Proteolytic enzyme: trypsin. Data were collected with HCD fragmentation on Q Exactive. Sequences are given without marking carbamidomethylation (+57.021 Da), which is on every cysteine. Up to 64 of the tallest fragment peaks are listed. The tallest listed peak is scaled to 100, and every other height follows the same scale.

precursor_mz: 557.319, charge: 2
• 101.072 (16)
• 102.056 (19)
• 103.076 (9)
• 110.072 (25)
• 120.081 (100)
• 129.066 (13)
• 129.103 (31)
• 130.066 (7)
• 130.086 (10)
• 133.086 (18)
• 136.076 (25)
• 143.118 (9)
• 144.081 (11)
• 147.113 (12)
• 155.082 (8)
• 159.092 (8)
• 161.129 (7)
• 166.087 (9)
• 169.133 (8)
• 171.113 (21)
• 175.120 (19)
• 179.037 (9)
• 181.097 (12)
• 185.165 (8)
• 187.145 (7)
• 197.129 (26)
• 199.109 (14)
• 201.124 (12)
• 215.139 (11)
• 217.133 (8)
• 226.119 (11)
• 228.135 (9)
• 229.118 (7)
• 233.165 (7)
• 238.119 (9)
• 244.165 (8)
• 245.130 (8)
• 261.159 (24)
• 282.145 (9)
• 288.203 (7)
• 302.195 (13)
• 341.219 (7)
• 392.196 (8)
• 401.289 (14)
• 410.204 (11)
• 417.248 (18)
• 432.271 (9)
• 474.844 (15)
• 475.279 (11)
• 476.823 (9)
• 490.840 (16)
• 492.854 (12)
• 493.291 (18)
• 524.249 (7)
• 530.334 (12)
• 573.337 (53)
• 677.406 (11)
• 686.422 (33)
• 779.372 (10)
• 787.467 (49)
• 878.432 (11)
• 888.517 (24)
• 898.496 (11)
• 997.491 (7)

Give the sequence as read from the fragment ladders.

Precursor (2+) at m/z 557.319: neutral mass 1112.623 Da.

y ladder as read from the C-terminus, with water plus a proton (19.018) as the base:
y1 175.120: +156.102 = R
y2 288.203: +113.083 = L/I
y3 401.289: +113.086 = L/I
y5 573.337: +172.048 = a gap that could be D + G
y6 686.422: +113.085 = L/I
y7 787.467: +101.045 = T
y8 888.517: +101.050 = T
Difference between MH+ and the last y ion: 225.11 = a gap that could be P + Q

The b series is read from the N-terminus and starts from a proton (1.007):
b ion 129.066: +128.059 = a gap that could be Q, or A + G
b ion 226.119: +97.053 = P

That gives [gap 128.059]PTTL[gap 172.048]LLR; these steps do not settle the rest. Leu and Ile weigh the same, so both are written L.

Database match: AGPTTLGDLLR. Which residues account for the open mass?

The gap of 128.059 is AG, calculated 128.059.
The gap of 172.048 is GD, calculated 172.048.
Peptide mass: 1112.619 Da (calculated).

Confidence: 0.99
Fragment annotation: 573.34: y5, 787.47: y7, 686.42: y6, 888.52: y8, 175.12: y1, 493.29: y9++, 101.07: a2, 401.29: y3, 129.07: b2, 410.20: b5-H2O, 226.12: b3, 288.20: y2